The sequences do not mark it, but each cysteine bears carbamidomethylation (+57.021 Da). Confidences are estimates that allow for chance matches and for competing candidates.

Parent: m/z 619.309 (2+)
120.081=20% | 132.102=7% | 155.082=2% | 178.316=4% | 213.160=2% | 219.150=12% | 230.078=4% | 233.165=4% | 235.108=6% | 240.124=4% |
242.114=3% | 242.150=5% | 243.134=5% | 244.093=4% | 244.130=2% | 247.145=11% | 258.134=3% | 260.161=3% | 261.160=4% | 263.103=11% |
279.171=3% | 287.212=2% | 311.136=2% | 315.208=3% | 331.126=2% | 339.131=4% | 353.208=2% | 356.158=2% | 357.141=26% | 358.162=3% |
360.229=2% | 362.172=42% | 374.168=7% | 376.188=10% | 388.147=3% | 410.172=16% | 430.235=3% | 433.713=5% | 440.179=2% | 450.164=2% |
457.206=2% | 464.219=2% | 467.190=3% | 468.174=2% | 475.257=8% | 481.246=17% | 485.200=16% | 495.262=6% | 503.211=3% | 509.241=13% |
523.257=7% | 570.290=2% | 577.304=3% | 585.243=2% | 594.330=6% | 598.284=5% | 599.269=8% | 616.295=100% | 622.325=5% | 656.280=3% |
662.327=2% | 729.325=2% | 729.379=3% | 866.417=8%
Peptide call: VFDFIPGSDQL (confidence 99%)
Modified residues: none
Elemental formula: C58H84N12O18
Theoretical neutral mass: 1236.6027 Da
Matched intensity: 78%
Cleavages seen: 6 of 10
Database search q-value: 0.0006
Taxon: Homo sapiens
Measured neutral mass: 1236.603 Da
Order not shown by the fragments: V1-F2, P6-D9
Assigned peaks: 132.102: y1+ +L; 260.161: y2+ +Q; 616.295: y6+; 729.379: y7+ +I; 247.145: b2+ +VF; 362.172: b3+ +D; 509.241: b4+ +F; 622.325: b5+ +I; 242.150: y2-H2O+; 243.134: y2-NH3+; 358.162: y3-NH3+; 598.284: y6-H2O+; 599.269: y6-NH3+; 219.150: a2+; 481.246: a4+; 594.330: a5+; 155.082: PG internal; 233.165: FI-CO internal; 235.108: FD-CO internal; 242.114: PGS internal; 244.093: DQ internal; 261.160: FI internal; 263.103: FD internal; 331.126: SDQ internal; 357.141: PGSD internal; 376.188: DFI internal; 388.147: GSDQ internal; 410.172: FDF internal; 485.200: PGSDQ internal; 523.257: FDFI internal; 120.081: F immonium

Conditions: Species: Homo sapiens. enzyme=chymotrypsin. Fragmentation mode: HCD.